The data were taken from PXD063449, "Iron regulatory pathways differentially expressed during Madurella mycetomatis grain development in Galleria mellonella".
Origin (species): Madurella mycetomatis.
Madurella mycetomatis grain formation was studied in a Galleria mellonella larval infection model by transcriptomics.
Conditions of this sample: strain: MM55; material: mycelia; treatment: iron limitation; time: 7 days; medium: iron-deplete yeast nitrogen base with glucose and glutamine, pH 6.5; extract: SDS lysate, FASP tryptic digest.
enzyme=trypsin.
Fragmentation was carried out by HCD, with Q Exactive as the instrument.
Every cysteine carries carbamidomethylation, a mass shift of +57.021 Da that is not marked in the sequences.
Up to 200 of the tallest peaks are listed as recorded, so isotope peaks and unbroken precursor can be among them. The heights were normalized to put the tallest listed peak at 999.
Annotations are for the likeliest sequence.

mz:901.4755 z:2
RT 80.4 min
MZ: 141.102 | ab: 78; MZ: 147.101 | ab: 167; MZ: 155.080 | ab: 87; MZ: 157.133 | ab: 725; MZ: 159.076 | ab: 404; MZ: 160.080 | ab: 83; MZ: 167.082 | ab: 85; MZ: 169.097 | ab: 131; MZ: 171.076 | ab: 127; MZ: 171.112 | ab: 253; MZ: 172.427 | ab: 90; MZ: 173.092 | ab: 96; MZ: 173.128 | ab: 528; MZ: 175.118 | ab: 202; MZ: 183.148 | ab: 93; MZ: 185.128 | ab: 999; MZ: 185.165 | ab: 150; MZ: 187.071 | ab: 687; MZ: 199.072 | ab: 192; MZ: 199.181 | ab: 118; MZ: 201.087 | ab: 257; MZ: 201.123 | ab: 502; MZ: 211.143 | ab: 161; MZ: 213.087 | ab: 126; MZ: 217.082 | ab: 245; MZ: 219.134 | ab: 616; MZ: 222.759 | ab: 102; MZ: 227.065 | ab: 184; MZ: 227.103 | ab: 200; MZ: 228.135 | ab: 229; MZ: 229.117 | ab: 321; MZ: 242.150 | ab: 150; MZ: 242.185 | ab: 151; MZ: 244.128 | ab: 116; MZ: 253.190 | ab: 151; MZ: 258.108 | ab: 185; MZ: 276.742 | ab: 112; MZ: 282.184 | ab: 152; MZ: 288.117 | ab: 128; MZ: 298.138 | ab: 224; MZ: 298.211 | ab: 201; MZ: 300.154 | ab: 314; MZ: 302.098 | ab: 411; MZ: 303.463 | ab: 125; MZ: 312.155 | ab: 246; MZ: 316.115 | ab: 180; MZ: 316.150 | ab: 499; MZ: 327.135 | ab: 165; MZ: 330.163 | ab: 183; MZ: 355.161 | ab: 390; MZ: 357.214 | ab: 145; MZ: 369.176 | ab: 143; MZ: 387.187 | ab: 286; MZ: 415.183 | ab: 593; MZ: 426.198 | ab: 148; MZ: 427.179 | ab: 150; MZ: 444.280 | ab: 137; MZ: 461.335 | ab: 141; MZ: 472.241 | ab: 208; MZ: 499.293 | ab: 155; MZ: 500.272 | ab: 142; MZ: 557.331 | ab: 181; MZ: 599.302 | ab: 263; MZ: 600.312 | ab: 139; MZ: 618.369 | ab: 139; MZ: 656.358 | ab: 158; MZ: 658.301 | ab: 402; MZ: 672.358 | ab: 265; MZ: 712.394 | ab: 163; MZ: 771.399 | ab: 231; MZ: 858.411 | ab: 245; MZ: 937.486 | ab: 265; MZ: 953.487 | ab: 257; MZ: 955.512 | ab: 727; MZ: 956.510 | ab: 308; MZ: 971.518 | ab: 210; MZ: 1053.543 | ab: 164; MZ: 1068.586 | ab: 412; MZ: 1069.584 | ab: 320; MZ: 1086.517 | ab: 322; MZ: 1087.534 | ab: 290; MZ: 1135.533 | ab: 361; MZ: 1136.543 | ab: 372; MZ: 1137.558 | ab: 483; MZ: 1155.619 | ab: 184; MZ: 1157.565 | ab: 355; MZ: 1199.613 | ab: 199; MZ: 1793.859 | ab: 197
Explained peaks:
  157.13 a2
  185.13 b2
  201.12 y2-H2O
  219.13 y2
  288.12 int(AES)
  298.14 int(DIS-H2O)
  298.21 b3
  300.15 int(IGE)
  302.10 int(GED)
  316.12 int(DAE)
  316.15 int(DIS)
  330.16 y3-H2O
  357.21 int(DLK)
  387.19 int(SIDA)
  415.18 int(IGED)
  472.24 int(DLKD)
  599.30 b6
  712.39 b7
  937.49 b9-H2O
  955.51 b9
  956.51 b9 isotope
  1068.59 b10
  1069.58 b10 isotope
  1155.62 b11
Match: ALIGEDLKDISIDAESL, near certain
Mods: none
Chemical formula: C78H132N18O30
Precursor mass error: +0.4 ppm
Backbone bonds with an ion: 8 of 16
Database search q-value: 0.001
Protein match: Fatty acid synthase subunit beta (MMYC01_208574, A0A175W241)
Residues: 449-465
Protein's organism: Madurella mycetomatis
Precursor neutral mass: 1800.936 Da